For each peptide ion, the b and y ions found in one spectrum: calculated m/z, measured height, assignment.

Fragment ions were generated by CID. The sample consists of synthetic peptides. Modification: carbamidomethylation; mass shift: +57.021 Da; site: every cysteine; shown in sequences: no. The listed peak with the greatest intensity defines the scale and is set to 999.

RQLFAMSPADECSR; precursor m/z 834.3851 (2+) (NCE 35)
262.15 24 y2
285.17 9 b2
398.25 16 b3
422.18 184 y3
461.19 11 y8++
466.24 1 b8++
545.32 65 b4
551.22 999 y4
559.28 29 b10++
562.23 12 y10++
616.36 60 b5
666.25 67 y5
692.31 5 y12++
737.29 35 y6
747.33 168 b13++
747.40 168 b6
756.33 36 y13++
921.37 92 y8
931.48 10 b8
1002.52 59 b9
1052.41 78 y9
1117.55 968 b10
1123.45 98 y10
1246.59 145 b11
1270.52 44 y11
1383.60 65 y12
1406.62 20 b12
1493.65 55 b13
1511.66 84 y13

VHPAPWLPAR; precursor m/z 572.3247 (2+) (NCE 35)
175.12 5 y1
237.13 373 b2
246.16 13 y2
334.19 4 b3
343.21 9 y3
370.22 36 y6++
401.22 4 b7++
405.22 44 b4
449.75 3 b8++
454.26 44 y8++
456.29 5 y4
485.27 13 b9++
502.28 7 b5
522.79 23 y9++
642.37 2 y5
688.36 4 b6
739.42 91 y6
801.44 15 b7
810.46 14 y7
898.49 21 b8
907.51 999 y8
969.53 7 b9

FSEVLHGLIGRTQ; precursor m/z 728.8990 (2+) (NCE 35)
235.11 15 b2
248.12 17 y2
344.21 2 y6++
357.18 1 b6++
364.15 67 b3
372.72 2 y7++
385.70 1 b7++
404.23 46 y3
461.25 366 y4
463.22 89 b4
497.79 59 y9++
498.78 17 b9++
527.29 3 b10++
547.33 60 y10++
574.33 311 y5
576.30 54 b5
611.85 88 y11++
655.86 175 b12++
687.41 157 y6
713.36 255 b6
744.44 999 y7
770.38 97 b7
881.50 881 y8
883.47 260 b8
994.58 339 y9
996.55 307 b9
1053.57 52 b10
1093.65 43 y10
1209.67 40 b11
1222.69 13 y11
1309.72 3 y12
1310.72 14 b12

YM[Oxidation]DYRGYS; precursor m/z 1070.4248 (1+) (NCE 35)
311.11 1 b2
426.13 4 b3
482.24 13 y4
589.20 5 b4
645.30 999 y5
745.30 43 b5
760.33 74 y6
802.32 7 b6
907.36 4 y7
965.38 59 b7

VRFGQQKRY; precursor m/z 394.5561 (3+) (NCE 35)
182.08 126 y1
202.13 17 b3++
230.64 68 b4++
233.64 57 y3++
256.18 349 b2
294.67 296 b5++
338.18 376 y2
361.70 212 y5++
390.21 170 y6++
403.25 52 b3
422.74 57 b7++
460.27 551 b4
463.75 368 y7++
466.28 999 y3
500.79 342 b8++
541.80 241 y8++
588.33 354 b5
594.34 436 y4
716.38 41 b6
779.42 20 y6
844.48 27 b7
926.48 22 y7

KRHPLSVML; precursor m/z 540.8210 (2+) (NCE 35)
260.16 5 b4++
263.14 124 y2
285.20 45 b2
360.22 21 b6++
362.21 15 y3
409.75 294 b7++
422.26 80 b3
449.24 21 y4
475.27 999 b8++
476.77 21 y8++
519.32 27 b4
562.33 7 y5
632.40 140 b5
659.38 67 y6
719.43 18 b6
796.44 45 y7
818.50 164 b7
949.54 13 b8
952.54 23 y8

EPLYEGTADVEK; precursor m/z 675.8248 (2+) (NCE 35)
276.16 43 y2
340.19 5 b3
360.18 1 y7++
375.22 38 y3
490.25 78 y4
503.25 18 b4
506.24 55 y9++
561.29 128 y5
562.78 120 y10++
611.30 20 y11++
632.29 20 b5
662.34 69 y6
719.36 999 y7
790.36 4 b7
848.40 509 y8
861.40 4 b8
976.43 11 b9
1011.46 140 y9
1075.49 8 b10
1124.55 31 y10
1204.54 11 b11
1221.60 1 y11

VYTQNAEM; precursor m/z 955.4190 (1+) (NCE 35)
279.10 8 y2
350.14 6 y3
364.19 21 b3
464.18 65 y4
492.25 72 b4
592.24 125 y5
606.29 217 b5
677.33 639 b6
693.29 541 y6
806.37 999 b7
856.35 31 y7

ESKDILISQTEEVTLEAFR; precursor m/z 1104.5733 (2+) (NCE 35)
322.19 6 y2
345.18 25 b3
393.22 54 y3
460.20 24 b4
507.78 2 b9++
522.27 83 y4
547.28 3 y9++
558.30 2 b10++
573.29 77 b5
635.35 67 y5
661.83 1 y11++
686.37 54 b6
687.34 18 b12++
705.35 4 y12++
736.40 236 y6
787.40 12 b14++
799.46 160 b7
818.43 9 y14++
835.47 118 y7
874.98 7 y15++
886.49 54 b8
932.49 16 y16++
964.51 133 y8
996.54 165 y17++
1014.55 67 b9
1017.52 26 b18++
1040.05 86 y18++
1093.55 109 y9
1115.59 13 b10
1194.60 237 y10
1244.64 32 b11
1322.66 130 y11
1373.68 53 b12
1409.69 999 y12
1472.75 81 b13
1522.77 347 y13
1573.80 31 b14
1635.86 270 y14
1686.88 48 b15
1748.94 52 y15
1815.92 48 b16
1863.97 113 y16
1886.96 22 b17
1992.06 1 y17

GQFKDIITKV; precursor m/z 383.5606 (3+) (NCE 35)
118.09 35 y1
174.12 2 y3++
186.09 206 b2
230.66 294 y4++
231.13 66 b4++
246.18 87 y2
287.20 80 y5++
288.64 23 b5++
344.72 47 y6++
345.18 335 b6++
347.23 870 y3
401.73 317 b7++
408.76 59 y7++
452.25 35 b8++
460.31 738 y4
461.25 214 b4
482.30 999 y8++
516.30 73 b9++
573.40 11 y5
576.28 104 b5
688.42 10 y6
689.36 334 b6
802.45 5 b7

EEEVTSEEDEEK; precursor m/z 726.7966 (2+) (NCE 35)
259.09 18 b2
276.16 20 y2
388.14 36 b3
405.20 26 y3
433.17 3 y7++
483.70 5 y8++
487.20 46 b4
520.22 101 y4
533.23 16 y9++
588.25 63 b5
597.75 36 y10++
649.27 194 y5
662.28 4 y11++
675.28 24 b6
778.31 206 y6
804.33 19 b7
865.34 550 y7
933.37 18 b8
966.39 999 y8
1048.40 22 b9
1065.46 159 y9
1177.44 23 b10
1194.50 103 y10
1306.48 18 b11

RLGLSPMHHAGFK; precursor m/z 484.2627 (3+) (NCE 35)
147.11 49 y1
164.11 2 b3++
176.10 3 y3++
264.17 16 b5++
270.19 16 b2
280.15 97 y5++
294.18 48 y2
312.70 52 b6++
327.21 23 b3
348.68 382 y6++
351.20 99 y3
378.22 25 b7++
414.20 117 y7++
422.24 246 y4
440.30 128 b4
446.74 322 b8++
462.73 378 y8++
506.25 80 y9++
515.27 199 b9++
527.33 414 b5
550.79 265 b10++
559.30 463 y5
562.79 31 y10++
579.30 379 b11++
591.30 31 y11++
624.38 41 b6
647.84 78 y12++
652.84 999 b12++
696.36 363 y6
755.42 416 b7
827.40 61 y7
892.48 148 b8
924.45 38 y8
1011.48 8 y9
1029.54 1 b9
1100.58 2 b10
1181.59 1 y11